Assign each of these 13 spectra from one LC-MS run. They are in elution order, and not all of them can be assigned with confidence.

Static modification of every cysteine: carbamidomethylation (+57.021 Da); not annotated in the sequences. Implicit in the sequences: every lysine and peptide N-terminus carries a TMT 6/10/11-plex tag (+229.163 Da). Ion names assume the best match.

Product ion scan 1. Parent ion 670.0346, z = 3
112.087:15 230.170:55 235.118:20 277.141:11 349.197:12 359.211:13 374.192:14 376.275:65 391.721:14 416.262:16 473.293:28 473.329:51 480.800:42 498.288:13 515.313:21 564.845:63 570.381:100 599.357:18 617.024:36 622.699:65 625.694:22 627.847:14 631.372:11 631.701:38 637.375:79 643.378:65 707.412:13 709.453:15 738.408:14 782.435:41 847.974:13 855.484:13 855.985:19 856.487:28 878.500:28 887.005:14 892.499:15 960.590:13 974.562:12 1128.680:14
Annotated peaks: 376.275 y_1, 473.329 y_2, 570.381 y_3, 960.590 y_6, 480.800 y_6++, 1128.680 y_8, 564.845 y_8++, 359.211 b_1, 515.313 b_2, 709.453 y_4-NH3, 599.357 y_9-H3PO4++, 498.288 b_2-NH3, 782.435 b_5-H3PO4, 391.721 b_5-H3PO4++, 637.375 parent-H3PO4+++, 235.118 internal PH, 112.087 imm. R-NH3, 230.170 tag ion
What it could be:
1. ERPTS(ph)PAPHRPPK - 0.99
Modified residues: phosphorylation on S5; Source protein: NAD-dependent protein deacylase sirtuin-6 (SIRT6, Q8N6T7); Organism: Homo sapiens; Residues whose order the peaks leave open: P3-S5, P6-A7, P8-R10

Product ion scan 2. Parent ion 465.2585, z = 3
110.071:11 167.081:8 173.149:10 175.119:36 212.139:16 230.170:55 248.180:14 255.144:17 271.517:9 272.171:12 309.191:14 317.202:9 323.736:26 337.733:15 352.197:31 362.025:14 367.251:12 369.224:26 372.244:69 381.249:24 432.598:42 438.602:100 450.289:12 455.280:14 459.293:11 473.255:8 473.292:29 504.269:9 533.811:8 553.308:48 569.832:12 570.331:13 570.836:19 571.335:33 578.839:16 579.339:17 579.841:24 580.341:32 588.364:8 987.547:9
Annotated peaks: 175.119 y_1, 272.171 y_2, 369.224 y_3, 553.308 y_5, 317.202 b_1, 337.733 b_2++, 255.144 y_2-NH3, 352.197 y_3-NH3, 372.244 b_3-H3PO4++, 504.269 b_5-H2O++, 432.598 parent-H3PO4+++, 230.170 tag ion
What it could be:
1. SKS(ph)PSPPR - 0.99
Modified residues: phosphorylation on S3; Source protein: Apoptotic chromatin condensation inducer in the nucleus (ACIN1, Q9UKV3); Organism: Homo sapiens; Residues whose order the peaks leave open: P4-S5

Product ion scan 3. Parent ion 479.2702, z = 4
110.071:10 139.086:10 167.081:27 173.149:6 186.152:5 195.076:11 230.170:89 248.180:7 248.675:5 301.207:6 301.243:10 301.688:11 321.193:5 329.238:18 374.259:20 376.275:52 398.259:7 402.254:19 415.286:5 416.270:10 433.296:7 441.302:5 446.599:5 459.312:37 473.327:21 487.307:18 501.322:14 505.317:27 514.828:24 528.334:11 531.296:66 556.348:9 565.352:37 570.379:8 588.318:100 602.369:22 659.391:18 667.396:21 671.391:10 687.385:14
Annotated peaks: 376.275 y_1, 505.317 y_2, 602.369 y_3, 301.688 y_3++, 329.238 b_1, 416.270 b_2, 531.296 b_3, 588.318 b_4, 687.385 b_5, 487.307 y_2-H2O, 671.391 y_4-H3PO4, 514.828 y_5-H3PO4++, 565.352 y_6-H3PO4++, 398.259 b_2-H2O, 301.243 a_1, 659.391 a_5, 441.302 internal TK-H2O, 459.312 internal TK, 230.170 tag ion
What it could be:
1. VSDGVTKS(ph)PEK - 0.99
Modified residues: phosphorylation on S8; Source protein: Microtubule-associated protein 2 (MAP2, P11137); Organism: Homo sapiens; Residues whose order the peaks leave open: T6-S8

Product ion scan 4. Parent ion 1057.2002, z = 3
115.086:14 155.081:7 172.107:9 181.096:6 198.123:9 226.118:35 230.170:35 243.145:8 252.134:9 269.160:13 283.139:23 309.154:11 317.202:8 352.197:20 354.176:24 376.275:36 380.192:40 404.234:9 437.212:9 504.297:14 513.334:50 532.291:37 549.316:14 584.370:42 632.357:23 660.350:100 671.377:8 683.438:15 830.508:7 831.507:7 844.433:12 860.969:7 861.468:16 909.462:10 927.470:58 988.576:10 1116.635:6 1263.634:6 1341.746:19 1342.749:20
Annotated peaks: 376.275 y_1, 513.334 y_2, 584.370 y_3, 683.438 y_4, 830.508 y_5, 988.576 y_7, 1116.635 y_8, 1341.746 y_10, 671.377 y_10++, 860.969 y_14++, 317.202 b_1, 404.234 b_2, 532.291 b_3, 660.350 b_4, 844.433 b_6, 927.470 b_7-H3PO4, 504.297 a_3, 632.357 a_4, 155.081 internal PG, 198.123 internal QP-CO, 226.118 internal QP, 252.134 internal PPG, 283.139 internal PGQ, 354.176 internal QQP, 380.192 internal PPGQ, 230.170 tag ion, 831.507 y_5 isotope, 1342.749 y_10 isotope
What it could be:
1. SSQQPST(ph)PQQAPPGQPQQGTFVAHK - 0.98
Modified residues: phosphorylation on T7; Source protein: Zinc finger CCCH domain-containing protein 18 (ZC3H18, Q86VM9); Organism: Homo sapiens; Residues whose order the peaks leave open: P5-S6, T7-A11, P12-Q15, P16-Q17, G19-T20

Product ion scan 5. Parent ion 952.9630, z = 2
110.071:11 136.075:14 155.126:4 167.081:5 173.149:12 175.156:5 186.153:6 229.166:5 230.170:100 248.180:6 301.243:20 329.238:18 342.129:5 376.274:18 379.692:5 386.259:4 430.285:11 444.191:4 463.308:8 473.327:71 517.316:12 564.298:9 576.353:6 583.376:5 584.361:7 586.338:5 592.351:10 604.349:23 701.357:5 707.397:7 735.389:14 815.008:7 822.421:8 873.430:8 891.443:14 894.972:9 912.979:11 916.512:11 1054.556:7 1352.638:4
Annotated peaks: 376.274 y_1, 473.327 y_2, 916.512 y_6, 329.238 b_1, 430.285 b_2, 517.316 b_3, 604.349 b_4, 735.389 b_5, 822.421 b_6, 583.376 y_3-H2O, 584.361 y_3-NH3, 586.338 b_4-H2O, 891.443 b_7-H3PO4, 301.243 a_1, 576.353 a_4, 707.397 a_5, 444.191 internal PSMQ, 230.170 tag ion
What it could be:
1. VTSSMSS(ph)PSMQPK - 0.98
Modified residues: phosphorylation on S7; Source protein: Liprin-alpha-1 (PPFIA1, Q13136); Organism: Homo sapiens; Residues whose order the peaks leave open: P8-Q11

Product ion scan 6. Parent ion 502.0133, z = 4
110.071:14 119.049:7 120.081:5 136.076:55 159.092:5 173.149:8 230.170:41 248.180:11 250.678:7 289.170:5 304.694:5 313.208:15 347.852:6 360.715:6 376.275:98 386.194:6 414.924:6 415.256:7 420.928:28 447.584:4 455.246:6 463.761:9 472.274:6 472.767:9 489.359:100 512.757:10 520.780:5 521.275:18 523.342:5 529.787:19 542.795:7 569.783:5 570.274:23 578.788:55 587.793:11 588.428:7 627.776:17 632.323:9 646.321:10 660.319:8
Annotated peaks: 376.275 y_1, 489.359 y_2, 588.428 y_3, 627.776 b_7++, 313.208 b_3-H3PO4++, 463.761 b_5-H3PO4++, 521.275 b_6-H3PO4++, 578.788 b_7-H3PO4++, 660.319 b_8-H3PO4++, 136.076 imm. Y, 159.092 imm. W, 230.170 tag ion
What it could be:
1. RRT(ph)WDDDYVLK - 0.99
Modified residues: phosphorylation on T3; Source protein: E3 ubiquitin-protein ligase HECTD1 (HECTD1, Q9ULT8); Organism: Homo sapiens; Residues whose order the peaks leave open: R1-D7

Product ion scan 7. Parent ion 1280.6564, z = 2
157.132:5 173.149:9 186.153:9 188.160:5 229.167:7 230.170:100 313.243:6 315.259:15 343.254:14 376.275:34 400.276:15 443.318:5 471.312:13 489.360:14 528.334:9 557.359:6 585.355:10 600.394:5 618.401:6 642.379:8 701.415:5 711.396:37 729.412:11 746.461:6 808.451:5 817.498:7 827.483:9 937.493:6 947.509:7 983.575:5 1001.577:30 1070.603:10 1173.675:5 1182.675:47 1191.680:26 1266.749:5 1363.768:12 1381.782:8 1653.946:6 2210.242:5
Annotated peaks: 376.275 y_1, 489.360 y_2, 618.401 y_3, 746.461 y_4, 817.498 y_5, 1001.577 y_7, 343.254 b_1, 400.276 b_2, 471.312 b_3, 528.334 b_4, 585.355 b_5, 642.379 b_6, 600.394 y_3-H2O, 983.575 y_7-H2O, 1070.603 y_8-H3PO4, 1653.946 y_11-H3PO4, 827.483 y_11-H3PO4++, 711.396 b_7-H3PO4, 808.451 b_8-H3PO4, 937.493 b_9-H3PO4, 315.259 a_1, 443.318 a_3, 557.359 a_5, 230.170 tag ion
What it could be:
1. LGAGGGS(ph)PEKS(ph)PSAQELK - 0.85
2. LGAGGGS(ph)PEKSPS(ph)AQELK - 0.15
Modified residues: phosphorylation on S7 and phosphorylation on S11; Source protein: E3 ubiquitin-protein ligase CHIP (STUB1, Q9UNE7); Organism: Homo sapiens; Residues whose order the peaks leave open: S7-S11, P12-S13

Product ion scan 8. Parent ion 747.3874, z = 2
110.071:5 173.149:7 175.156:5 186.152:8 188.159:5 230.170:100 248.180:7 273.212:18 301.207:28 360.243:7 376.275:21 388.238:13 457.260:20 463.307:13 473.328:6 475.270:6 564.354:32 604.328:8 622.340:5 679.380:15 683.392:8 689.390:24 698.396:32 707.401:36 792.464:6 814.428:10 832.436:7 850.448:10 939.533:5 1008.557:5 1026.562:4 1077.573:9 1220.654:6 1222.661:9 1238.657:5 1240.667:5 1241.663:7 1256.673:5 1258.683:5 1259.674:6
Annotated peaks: 376.275 y_1, 463.307 y_2, 564.354 y_3, 679.380 y_4, 792.464 y_5, 939.533 y_6, 301.207 b_1, 388.238 b_2, 1008.557 y_7-H3PO4, 457.260 b_3-H3PO4, 604.328 b_4-H3PO4, 832.436 b_6-H3PO4, 273.212 a_1, 360.243 a_2, 698.396 parent-H3PO4++, 230.170 tag ion
What it could be:
1. ASS(ph)FLDTSK - 0.98
Modified residues: phosphorylation on S3; Source protein: DmX-like protein 1 (DMXL1, Q9Y485); Organism: Homo sapiens; Residues whose order the peaks leave open: none

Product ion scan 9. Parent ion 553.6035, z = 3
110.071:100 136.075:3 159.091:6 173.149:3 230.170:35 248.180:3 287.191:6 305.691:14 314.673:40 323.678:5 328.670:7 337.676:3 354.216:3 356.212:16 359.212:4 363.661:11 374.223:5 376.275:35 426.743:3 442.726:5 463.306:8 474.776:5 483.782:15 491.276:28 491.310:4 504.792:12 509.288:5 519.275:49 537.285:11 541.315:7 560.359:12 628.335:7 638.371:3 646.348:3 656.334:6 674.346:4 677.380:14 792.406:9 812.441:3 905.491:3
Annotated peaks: 376.275 y_1, 677.380 y_3, 792.406 y_4, 905.491 y_5, 287.191 b_1, 356.212 b_2-H3PO4, 519.275 b_3-H3PO4, 656.334 b_4-H3PO4, 328.670 b_4-H3PO4++, 442.726 b_6-H3PO4++, 110.071 imm. H, 136.075 imm. Y, 159.091 imm. W, 230.170 tag ion
What it could be:
1. GS(ph)YHLDWDK - 0.99
Modified residues: phosphorylation on S2; Source protein: Transforming acidic coiled-coil-containing protein 3 (TACC3, Q9Y6A5); Organism: Homo sapiens; Residues whose order the peaks leave open: S2-H4, W7-D8

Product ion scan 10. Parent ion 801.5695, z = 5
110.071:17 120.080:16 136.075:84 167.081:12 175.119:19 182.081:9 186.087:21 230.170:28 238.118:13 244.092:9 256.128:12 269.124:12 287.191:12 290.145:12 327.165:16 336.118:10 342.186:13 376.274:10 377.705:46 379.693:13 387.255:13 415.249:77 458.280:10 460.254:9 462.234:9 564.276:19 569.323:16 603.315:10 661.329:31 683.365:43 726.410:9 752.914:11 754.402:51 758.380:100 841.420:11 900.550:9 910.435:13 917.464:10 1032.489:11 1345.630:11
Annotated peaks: 175.119 y_1, 564.276 y_4, 661.329 y_5, 758.380 y_6, 379.693 y_6++, 287.191 b_1, 415.249 b_2, 569.323 b_4, 683.365 b_5, 754.402 b_6, 917.464 b_7, 1032.489 b_8, 1345.630 b_12, 841.420 y_7-H3PO4, 387.255 a_2, 726.410 a_6, 186.087 internal NA, 238.118 internal PSA-H2O, 244.092 internal DGA, 256.128 internal PSA, 269.124 internal PGN, 327.165 internal PSAA, 336.118 internal YDG, 603.315 internal PSAAYL, 136.075 imm. Y, 230.170 tag ion
What it could be:
1. GQPGNAYDGAGQPSAAYLSMSQGAVANANST(ph)PPPYER - 0.75
2. GQPGNAYDGAGQPSAAYLSMSQGAVANANS(ph)TPPPYER - 0.05
3. other - 0.20
Source protein: RNA-binding protein 14 (RBM14, Q96PK6); Organism: Homo sapiens

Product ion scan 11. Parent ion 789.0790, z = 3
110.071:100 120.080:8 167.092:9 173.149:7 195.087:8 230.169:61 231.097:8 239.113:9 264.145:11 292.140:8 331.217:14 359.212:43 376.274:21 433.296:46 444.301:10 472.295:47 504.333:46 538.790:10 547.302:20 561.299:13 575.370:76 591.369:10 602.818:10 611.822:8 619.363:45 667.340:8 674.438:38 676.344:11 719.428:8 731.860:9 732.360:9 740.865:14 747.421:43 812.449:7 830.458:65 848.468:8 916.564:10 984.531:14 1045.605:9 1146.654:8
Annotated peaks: 376.274 y_1, 433.296 y_2, 504.333 y_3, 575.370 y_4, 674.438 y_5, 916.564 y_7, 1045.605 y_8, 1146.654 y_9, 359.212 b_1, 472.295 b_2, 619.363 b_3, 747.421 b_4, 830.458 b_5-H3PO4, 984.531 b_7-H3PO4, 561.299 b_8-H3PO4++, 611.822 b_9-H3PO4++, 676.344 b_10-H3PO4++, 740.865 b_11-H3PO4++, 331.217 a_1, 444.301 a_2, 591.369 a_3, 719.428 a_4, 167.092 internal GH-CO, 195.087 internal GH, 231.097 internal TE, 239.113 internal HT, 292.140 internal PGH, 110.071 imm. H, 120.080 imm. F, 230.169 tag ion
What it could be:
1. ELFQT(ph)PGHTEELVAAGK - 0.98
Modified residues: phosphorylation on T5; Source protein: Proliferation marker protein Ki-67 (MKI67, P46013); Organism: Homo sapiens; Residues whose order the peaks leave open: T5-H8, E11-L12

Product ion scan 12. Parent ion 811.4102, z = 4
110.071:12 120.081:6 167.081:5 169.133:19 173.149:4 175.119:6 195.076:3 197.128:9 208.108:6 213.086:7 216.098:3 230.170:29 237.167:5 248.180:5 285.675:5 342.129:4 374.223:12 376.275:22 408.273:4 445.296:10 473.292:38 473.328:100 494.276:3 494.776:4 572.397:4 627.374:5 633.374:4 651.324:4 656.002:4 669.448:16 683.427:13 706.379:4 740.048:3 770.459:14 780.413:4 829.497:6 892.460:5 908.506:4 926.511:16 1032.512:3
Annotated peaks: 376.275 y_1, 473.328 y_2, 237.167 y_2++, 572.397 y_3, 669.448 y_4, 374.223 b_2, 473.292 b_3, 683.427 b_5, 770.459 b_6, 926.511 b_8-H3PO4, 445.296 a_3, 169.133 internal VP-CO, 197.128 internal VP, 213.086 internal PD, 216.098 internal TN, 342.129 internal PDE, 651.324 internal PPATHF, 110.071 imm. H, 120.081 imm. F, 230.170 tag ion
What it could be:
1. GSVPLSSS(ph)PPATHFPDETEITNPVPK - 0.60
2. GSVPLSS(ph)SPPATHFPDETEITNPVPK - 0.10
3. GSVPLSSSPPATHFPDETEIT(ph)NPVPK - 0.10
4. other - 0.20

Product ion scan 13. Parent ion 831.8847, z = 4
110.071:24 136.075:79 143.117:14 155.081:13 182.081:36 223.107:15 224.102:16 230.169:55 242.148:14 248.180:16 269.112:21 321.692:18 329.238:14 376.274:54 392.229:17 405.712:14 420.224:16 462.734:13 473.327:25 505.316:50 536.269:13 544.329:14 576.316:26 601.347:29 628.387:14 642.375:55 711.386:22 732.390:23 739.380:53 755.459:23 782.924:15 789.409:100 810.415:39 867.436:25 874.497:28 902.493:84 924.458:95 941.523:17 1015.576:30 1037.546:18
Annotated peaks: 376.274 y_1, 505.316 y_2, 642.375 y_3, 321.692 y_3++, 755.459 y_4, 941.523 y_6, 329.238 b_1, 544.329 b_3, 601.347 b_4, 732.390 b_5, 789.409 b_6, 902.493 b_7, 1015.576 b_8, 874.497 a_7, 242.148 internal LQ, 110.071 imm. H, 136.075 imm. Y, 230.169 tag ion
What it could be:
1. VQSGMGLILQGYES(ph)GS(ph)EEEGEIHEK - 0.45
2. VQSGMGLILQGY(ph)ES(ph)GSEEEGEIHEK - 0.30
3. VQSGMGLILQGY(ph)ESGS(ph)EEEGEIHEK - 0.25
Source protein: Serine/threonine-protein kinase PRP4 homolog (PRP4K, Q13523); Organism: Homo sapiens

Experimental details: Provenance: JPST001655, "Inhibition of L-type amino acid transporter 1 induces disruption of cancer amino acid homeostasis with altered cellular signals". Organism of origin: Homo sapiens. Recorded for this sample: material: biliary tract cancer cells; strain: KKU-100; time: 15 min; extract: Fe(III)-IMAC phosphopeptide enrichment. The protease used was trypsin. The spectra were recorded on Q Exactive.